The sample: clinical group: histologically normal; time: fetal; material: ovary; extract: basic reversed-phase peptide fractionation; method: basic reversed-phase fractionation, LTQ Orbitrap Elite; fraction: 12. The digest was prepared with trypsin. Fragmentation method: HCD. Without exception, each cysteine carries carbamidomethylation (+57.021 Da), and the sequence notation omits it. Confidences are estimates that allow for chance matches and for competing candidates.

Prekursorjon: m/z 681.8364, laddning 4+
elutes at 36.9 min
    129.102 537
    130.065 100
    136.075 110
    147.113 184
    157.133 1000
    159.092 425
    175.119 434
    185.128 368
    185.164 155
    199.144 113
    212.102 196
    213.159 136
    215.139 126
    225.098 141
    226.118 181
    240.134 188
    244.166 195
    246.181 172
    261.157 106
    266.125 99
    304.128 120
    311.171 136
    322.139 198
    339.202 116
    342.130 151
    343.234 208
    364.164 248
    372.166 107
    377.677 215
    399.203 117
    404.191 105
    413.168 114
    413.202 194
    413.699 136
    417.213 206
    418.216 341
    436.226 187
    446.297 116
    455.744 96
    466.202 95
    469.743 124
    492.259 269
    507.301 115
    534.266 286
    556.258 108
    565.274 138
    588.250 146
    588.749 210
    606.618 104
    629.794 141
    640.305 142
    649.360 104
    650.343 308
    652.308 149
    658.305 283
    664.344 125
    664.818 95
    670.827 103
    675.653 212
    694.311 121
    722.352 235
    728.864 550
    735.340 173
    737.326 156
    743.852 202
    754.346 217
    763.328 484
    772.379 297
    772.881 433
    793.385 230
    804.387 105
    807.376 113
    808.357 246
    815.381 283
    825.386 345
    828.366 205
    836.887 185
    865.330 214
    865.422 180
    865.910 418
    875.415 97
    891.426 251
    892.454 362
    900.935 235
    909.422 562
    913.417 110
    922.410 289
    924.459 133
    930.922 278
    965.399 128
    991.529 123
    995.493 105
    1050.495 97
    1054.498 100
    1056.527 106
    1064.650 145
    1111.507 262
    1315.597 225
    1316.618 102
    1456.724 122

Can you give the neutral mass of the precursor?
It comes to 2723.316 Da, via (m/z − 1.00728) × 4.

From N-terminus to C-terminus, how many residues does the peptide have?
The peptide has 26 residues.

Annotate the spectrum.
{"147.113": "y1 +K", "364.164": "y3 +GC", "492.259": "y4 +K", "793.385": "y7 +SVD", "892.454": "y8 +V", "991.529": "y9 +V", "1456.724": "y14", "728.864": "y14(2+)", "772.379": "y15(2+) +S", "865.422": "y16(2+) +W", "900.935": "y17(2+) +A", "266.125": "b2 +QH", "640.305": "b6", "754.346": "b7 +N", "377.677": "b7(2+)", "825.386": "b8 +A", "924.459": "b9 +V", "995.493": "b10 +A", "129.102": "y1-H2O", "737.326": "b7-NH3", "807.376": "b8-H2O", "808.357": "b8-NH3", "404.191": "b8-H2O(2+)", "466.202": "internal PSGSH", "565.274": "internal PSGSHV", "159.092": "imm W", "772.881": "y15(2+) 13C"}

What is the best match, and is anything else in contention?
1. QHSSSINAVAWSPSGSHVVSVDKGCK, firm

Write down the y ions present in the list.
y1, y3, y4, y7, y8, y9, y14, y15, y16 and y17.

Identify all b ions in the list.
b2, b6, b7, b8, b9 and b10.

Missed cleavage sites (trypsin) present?
1 skipped, after K23.

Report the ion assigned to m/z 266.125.
The signal at m/z 266.125 is annotated b2: the first 2 residues (QH), charge 1+.